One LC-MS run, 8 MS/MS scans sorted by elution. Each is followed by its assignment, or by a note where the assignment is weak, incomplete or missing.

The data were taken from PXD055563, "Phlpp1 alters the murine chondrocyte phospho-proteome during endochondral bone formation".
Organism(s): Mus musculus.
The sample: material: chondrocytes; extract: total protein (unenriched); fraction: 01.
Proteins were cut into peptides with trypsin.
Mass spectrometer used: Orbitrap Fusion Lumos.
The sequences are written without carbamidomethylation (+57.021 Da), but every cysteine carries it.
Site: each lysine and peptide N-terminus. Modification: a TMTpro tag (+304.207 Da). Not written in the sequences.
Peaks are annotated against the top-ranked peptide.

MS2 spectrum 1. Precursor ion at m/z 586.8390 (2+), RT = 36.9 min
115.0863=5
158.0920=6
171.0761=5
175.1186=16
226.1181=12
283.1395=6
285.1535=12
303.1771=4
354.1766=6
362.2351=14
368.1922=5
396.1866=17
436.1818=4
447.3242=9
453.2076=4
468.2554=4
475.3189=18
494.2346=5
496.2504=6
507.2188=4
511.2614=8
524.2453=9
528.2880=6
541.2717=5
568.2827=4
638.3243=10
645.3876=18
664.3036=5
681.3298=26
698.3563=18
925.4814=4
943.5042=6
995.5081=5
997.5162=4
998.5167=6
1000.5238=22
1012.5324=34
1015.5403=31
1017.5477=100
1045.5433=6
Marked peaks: 175.1186 y1, 303.1771 y3, 528.2880 y5, 698.3563 y7, 362.2351 b1, 475.3189 b2, 645.3876 b4, 158.0920 y1-NH3, 511.2614 y5-NH3, 568.2827 y6-NH3, 681.3298 y7-NH3, 447.3242 a2, 283.1395 internal-GPQ, 354.1766 internal-PQGA, 396.1866 internal-P(+15.99)GPQ, 453.2076 internal-P(+15.99)GPQG, 524.2453 internal-P(+15.99)GPQGA
Sequence: GLP(+15.99)GPQGAR [0.75]

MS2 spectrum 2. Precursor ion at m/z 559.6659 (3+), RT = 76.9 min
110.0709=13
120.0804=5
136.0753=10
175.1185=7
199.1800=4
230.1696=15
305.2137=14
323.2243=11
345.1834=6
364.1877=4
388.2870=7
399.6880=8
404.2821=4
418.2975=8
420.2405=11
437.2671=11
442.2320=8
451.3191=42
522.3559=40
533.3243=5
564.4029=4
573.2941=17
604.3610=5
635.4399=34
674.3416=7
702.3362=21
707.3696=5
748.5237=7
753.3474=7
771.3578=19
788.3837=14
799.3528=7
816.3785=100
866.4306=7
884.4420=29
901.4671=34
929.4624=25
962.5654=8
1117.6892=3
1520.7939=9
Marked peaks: 451.3191 y1, 522.3559 y2, 635.4399 y3, 748.5237 y4, 420.2405 b1, 573.2941 b2, 702.3362 b3, 816.3785 b4, 929.4624 b5, 799.3528 b4-NH3, 399.6880 b4-H2O++, 674.3416 a3, 788.3837 a4, 901.4671 a5, 110.0709 immonium H, 305.2137 tag ion
Sequence: DH(+15.99)ENIIIAK [0.90]
Mods: oxidation on H2; Calculated mass: 1675.9754 Da; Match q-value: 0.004; From protein: Protein disulfide-isomerase (P4hb, P09103)

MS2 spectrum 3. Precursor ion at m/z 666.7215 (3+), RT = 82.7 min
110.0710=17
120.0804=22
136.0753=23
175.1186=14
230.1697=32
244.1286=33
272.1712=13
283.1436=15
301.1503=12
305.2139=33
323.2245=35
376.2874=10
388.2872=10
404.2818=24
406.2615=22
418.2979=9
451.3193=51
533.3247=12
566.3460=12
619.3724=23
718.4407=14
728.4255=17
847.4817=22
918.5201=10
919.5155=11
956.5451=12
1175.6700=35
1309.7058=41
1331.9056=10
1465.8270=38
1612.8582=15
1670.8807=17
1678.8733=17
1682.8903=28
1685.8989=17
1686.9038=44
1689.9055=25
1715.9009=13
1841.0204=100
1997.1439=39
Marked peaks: no assignments
Sequence: not identified

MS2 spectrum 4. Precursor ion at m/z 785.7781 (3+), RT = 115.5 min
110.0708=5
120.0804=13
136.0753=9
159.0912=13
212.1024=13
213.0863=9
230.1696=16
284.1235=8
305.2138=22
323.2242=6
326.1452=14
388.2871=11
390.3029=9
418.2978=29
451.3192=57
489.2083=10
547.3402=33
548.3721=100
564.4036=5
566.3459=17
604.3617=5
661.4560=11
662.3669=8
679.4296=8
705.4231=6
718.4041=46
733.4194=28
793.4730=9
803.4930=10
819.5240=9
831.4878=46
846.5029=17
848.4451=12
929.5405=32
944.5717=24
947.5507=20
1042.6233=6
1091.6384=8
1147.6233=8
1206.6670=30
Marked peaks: 451.3192 y1, 566.3459 y2, 679.4296 y3, 793.4730 y4, 1147.6233 y8, 418.2978 b1, 547.3402 b2, 733.4194 b3, 846.5029 b4, 947.5507 b5, 929.5405 b5-H2O, 1042.6233 b6-H2O, 390.3029 a1, 705.4231 a3, 284.1235 internal-PDA, 159.0912 immonium W, 305.2138 tag ion
Sequence: LEWLTLM(+15.99)PDAANLDK isolated at M+1 [0.90]
Mods: oxidation on M7; Calculated mass: 2353.2849 Da; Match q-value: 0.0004; From protein: Extended synaptotagmin-2 (Esyt2, Q3TZZ7)

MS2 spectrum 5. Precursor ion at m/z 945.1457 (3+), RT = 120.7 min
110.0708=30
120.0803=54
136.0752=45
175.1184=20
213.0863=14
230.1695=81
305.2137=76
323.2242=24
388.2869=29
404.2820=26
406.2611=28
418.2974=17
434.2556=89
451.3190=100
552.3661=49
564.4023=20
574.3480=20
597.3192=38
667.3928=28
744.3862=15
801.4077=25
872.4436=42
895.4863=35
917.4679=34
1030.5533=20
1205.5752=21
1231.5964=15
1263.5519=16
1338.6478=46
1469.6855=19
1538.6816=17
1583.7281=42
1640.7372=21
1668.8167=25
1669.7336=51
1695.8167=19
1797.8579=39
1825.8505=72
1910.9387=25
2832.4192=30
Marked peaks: no assignments
Sequence: unidentified

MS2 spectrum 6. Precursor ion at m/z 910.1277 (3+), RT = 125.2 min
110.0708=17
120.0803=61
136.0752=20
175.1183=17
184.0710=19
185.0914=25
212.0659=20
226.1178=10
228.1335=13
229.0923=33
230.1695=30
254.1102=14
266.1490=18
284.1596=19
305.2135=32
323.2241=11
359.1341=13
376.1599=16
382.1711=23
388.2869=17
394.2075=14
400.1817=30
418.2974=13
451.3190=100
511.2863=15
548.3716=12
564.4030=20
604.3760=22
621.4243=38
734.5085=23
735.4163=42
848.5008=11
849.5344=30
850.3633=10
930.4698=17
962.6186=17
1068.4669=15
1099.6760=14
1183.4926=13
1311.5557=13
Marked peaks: 175.1183 y1, 850.3633 y6, 1068.4669 y8, 1183.4926 y9, 1311.5557 y10, 604.3760 b2, 735.4163 b3, 848.5008 b4, 120.0803 immonium F, 305.2135 tag ion
Sequence: WLMINIQNVQDFACQCLNR isolated at M+1 [0.85]
Mods: only the fixed ones; Calculated mass: 2726.3416 Da; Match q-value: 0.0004; From protein: UBX domain-containing protein 7 (Ubxn7, Q6P5G6)

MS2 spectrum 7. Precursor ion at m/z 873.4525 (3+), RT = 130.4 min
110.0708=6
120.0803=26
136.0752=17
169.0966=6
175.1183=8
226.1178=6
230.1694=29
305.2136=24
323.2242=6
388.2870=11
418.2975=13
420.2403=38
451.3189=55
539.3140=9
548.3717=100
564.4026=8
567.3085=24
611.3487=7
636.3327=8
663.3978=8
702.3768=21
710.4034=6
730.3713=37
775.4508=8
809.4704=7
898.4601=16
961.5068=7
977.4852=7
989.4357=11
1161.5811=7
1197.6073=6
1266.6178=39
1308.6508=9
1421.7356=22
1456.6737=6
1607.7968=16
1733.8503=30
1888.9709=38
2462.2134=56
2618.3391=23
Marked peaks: 451.3189 y1, 611.3487 y2, 1161.5811 y7, 1308.6508 y8, 1421.7356 y9, 1607.7968 y11, 1888.9709 y14, 420.2403 b1, 567.3085 b2, 730.3713 b3, 898.4601 b5, 1197.6073 b8, 539.3140 a2, 702.3768 a3, 2618.3391 parent, 169.0966 internal-PA, 120.0803 immonium F, 136.0752 immonium Y, 305.2136 tag ion
Sequence: DFYPAIADLFAESLQCK with a sodium ion in place of a proton (+21.982 Da) (unlocalised) [0.90]
From protein: Endoplasmic reticulum protein SC65 (P3h4, Q8K2B0)

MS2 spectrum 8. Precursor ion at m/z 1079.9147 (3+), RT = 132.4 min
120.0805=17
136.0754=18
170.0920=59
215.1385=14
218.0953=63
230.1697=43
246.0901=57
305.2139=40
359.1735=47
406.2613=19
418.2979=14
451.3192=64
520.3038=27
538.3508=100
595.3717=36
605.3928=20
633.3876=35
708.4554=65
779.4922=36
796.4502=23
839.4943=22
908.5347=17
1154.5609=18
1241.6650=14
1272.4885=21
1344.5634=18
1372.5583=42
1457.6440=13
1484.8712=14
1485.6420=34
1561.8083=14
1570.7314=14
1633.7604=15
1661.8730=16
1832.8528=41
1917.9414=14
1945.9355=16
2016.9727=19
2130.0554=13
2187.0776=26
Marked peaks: 451.3192 y1, 538.3508 y2, 595.3717 y3, 708.4554 y4, 839.4943 y5, 406.2613 b1, 520.3038 b2, 633.3876 b3, 796.4502 b4, 1154.5609 b7, 1633.7604 b12, 1832.8528 b15, 1945.9355 b16, 2016.9727 b17, 2130.0554 b18, 2187.0776 b19, 605.3928 a3, 1917.9414 a16, 136.0754 immonium Y, 305.2139 tag ion
Sequence: TNLYQDDAVTGEAAGLALGLVMLGSK plus a sodium ion in place of a proton (+21.982 Da), site not determined [0.90]
From protein: 26S proteasome non-ATPase regulatory subunit 1 (Psmd1, Q3TXS7)